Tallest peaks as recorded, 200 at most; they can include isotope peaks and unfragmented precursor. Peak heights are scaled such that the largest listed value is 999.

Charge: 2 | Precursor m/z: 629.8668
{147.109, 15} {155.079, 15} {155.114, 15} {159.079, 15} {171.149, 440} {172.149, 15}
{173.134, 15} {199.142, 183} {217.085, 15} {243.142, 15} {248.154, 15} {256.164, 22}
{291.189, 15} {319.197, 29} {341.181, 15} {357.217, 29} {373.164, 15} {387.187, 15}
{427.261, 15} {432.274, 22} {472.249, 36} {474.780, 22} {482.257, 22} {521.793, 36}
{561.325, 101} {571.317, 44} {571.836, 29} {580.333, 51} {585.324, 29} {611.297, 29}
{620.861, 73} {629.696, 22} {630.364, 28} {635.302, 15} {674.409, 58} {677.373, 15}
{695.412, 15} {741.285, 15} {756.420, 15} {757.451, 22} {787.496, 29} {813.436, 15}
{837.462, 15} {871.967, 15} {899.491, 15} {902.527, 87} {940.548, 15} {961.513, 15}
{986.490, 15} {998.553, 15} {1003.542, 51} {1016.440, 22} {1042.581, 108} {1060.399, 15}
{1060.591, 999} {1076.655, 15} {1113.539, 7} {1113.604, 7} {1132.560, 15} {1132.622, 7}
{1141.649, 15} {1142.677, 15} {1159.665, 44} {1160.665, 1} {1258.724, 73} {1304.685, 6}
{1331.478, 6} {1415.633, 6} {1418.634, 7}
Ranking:
  VVGTDLIELATK, probability 0.99
Molecular formula: C56H99N13O19
Calculated mass: 1257.7180 Da
Precursor error: +0.8 ppm
Bonds covered: 9 of 11
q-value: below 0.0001
Fragment assignments:
  1060.591 y10
  171.149 a2
  199.142 b2
  1042.581 y10-H2O
  561.325 y5
  902.527 y8
  1258.724 precursor
  620.861 precursor-H2O 2+
  674.409 y6
  580.333 y11 2+
  571.317 y11-H2O 2+
  1159.665 y11
  472.249 b5
  521.793 y10-H2O 2+
  787.496 y7
  319.197 y3
  357.217 b4
  585.324 b6
  256.164 b3
  432.274 y4
  387.187 internal GTDL
  940.548 b9
  1141.649 y11-H2O
  1160.665 y11 isotope

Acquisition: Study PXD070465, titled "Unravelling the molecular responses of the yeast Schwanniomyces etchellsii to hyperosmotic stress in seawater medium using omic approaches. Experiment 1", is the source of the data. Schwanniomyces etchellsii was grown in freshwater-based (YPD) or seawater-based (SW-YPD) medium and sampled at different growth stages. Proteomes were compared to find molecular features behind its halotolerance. Protein digestion was performed with trypsin. Instrument = TripleTOF 6600+.